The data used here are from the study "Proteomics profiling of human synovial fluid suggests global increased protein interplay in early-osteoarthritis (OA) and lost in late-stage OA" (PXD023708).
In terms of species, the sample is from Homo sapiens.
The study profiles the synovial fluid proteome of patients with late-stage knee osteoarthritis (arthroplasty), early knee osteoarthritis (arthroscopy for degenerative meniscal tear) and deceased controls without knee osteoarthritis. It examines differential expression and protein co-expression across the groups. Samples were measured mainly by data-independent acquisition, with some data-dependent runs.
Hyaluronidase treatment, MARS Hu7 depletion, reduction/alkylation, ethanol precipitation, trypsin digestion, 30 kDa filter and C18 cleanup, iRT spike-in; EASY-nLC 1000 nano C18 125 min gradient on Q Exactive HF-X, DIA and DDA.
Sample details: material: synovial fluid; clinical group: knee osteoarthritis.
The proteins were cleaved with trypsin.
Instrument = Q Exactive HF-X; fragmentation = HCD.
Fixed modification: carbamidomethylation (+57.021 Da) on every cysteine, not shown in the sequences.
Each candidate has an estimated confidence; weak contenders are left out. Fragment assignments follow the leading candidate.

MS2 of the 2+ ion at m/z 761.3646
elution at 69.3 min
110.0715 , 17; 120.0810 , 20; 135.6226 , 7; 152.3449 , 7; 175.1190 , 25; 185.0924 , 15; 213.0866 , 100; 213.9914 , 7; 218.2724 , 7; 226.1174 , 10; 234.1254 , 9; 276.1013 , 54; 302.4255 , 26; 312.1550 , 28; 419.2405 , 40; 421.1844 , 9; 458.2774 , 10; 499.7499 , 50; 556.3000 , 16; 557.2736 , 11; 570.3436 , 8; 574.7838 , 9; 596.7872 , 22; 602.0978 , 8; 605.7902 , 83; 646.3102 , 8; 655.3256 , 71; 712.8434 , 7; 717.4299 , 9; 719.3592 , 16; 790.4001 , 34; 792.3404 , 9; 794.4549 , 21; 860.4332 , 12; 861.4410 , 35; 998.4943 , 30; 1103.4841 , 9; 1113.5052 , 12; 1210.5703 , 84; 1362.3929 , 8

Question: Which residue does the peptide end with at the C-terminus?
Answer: Arginine (R)

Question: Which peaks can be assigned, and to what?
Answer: y1+ +R 175.1190; y3+ +PF 419.2405; y4+ +H 556.3000; y5+ +Y 719.3592; y6+ +A 790.4001; y7+ +A 861.4410; y8+ +H 998.4943; y8++ 499.7499; y10+ +PD 1210.5703; y10++ 605.7902; y11++ +V 655.3256; y12++ +D 712.8434; b2+ +PD 213.0866; b3+ +V 312.1550; b10+ 1103.4841; y10-H2O++ 596.7872; y11-H2O++ 646.3102; a2+ 185.0924; int(PDHA) 421.1844; immonium H 110.0715; immonium F 120.0810

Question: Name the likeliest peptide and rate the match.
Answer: PDVPDHAAYHPFR (prob. 0.99)

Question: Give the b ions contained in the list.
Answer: b2, b3 and b10.